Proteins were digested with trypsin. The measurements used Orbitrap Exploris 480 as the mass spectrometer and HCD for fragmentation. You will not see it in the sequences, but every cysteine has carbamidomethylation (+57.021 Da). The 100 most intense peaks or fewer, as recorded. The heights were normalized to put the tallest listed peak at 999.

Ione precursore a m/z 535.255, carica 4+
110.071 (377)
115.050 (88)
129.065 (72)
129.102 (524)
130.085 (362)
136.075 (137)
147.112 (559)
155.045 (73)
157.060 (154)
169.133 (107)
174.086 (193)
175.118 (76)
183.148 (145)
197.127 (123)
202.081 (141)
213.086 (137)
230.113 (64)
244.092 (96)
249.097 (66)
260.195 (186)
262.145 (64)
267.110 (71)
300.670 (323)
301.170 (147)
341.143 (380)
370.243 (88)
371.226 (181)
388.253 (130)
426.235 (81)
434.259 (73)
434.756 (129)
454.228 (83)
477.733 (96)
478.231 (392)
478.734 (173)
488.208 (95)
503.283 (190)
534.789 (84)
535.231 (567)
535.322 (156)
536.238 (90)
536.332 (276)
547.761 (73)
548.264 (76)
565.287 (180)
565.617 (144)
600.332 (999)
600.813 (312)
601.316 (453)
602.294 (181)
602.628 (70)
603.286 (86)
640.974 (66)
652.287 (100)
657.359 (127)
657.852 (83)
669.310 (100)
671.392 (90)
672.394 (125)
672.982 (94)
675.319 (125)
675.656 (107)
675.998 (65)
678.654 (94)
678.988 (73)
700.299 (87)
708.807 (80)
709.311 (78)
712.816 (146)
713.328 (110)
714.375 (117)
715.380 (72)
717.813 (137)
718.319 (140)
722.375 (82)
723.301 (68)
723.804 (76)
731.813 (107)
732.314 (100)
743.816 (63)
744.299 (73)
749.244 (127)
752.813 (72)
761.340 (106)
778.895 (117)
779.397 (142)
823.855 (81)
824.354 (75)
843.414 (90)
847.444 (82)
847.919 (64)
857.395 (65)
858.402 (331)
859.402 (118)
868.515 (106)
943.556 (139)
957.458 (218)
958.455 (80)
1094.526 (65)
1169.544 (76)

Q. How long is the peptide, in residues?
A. Peptide length = 18 residues.

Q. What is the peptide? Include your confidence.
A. NSNEHNELLRDTDPDQIK
Confidence in the match: high, 99%

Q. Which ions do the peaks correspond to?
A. 147.112 is y1 | 260.195 is y2 | 388.253 is y3 | 503.283 is y4 | 600.332 is y5 | 300.670 is y5^2 | 600.813 is y10^2 | 657.359 is y11^2 | 778.895 is y13^2 | 565.287 is y14^3 | 675.319 is y17^3 | 202.081 is b2 | 129.102 is y1-H2O | 130.085 is y1-NH3 | 370.243 is y3-H2O | 371.226 is y3-NH3 | 174.086 is a2 | 341.143 is int(PDQ) | 454.228 is int(PDQI) | 488.208 is int(RDTD) | 110.071 is H immonium | 301.170 is y5^2 iso1 | 565.617 is y14^3 iso1 | 601.316 is y10^2 iso1 | 675.656 is y17^3 iso1 | 779.397 is y13^2 iso1

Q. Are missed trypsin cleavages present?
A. missed=1; after R10.

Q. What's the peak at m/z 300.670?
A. Assignment for m/z 300.670: y5^2, i.e. the last 5 residues (PDQIK), charge 2+.

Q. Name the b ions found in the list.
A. b2.

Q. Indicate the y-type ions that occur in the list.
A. y1, y2, y3, y4, y5, y10, y11, y13, y14 and y17.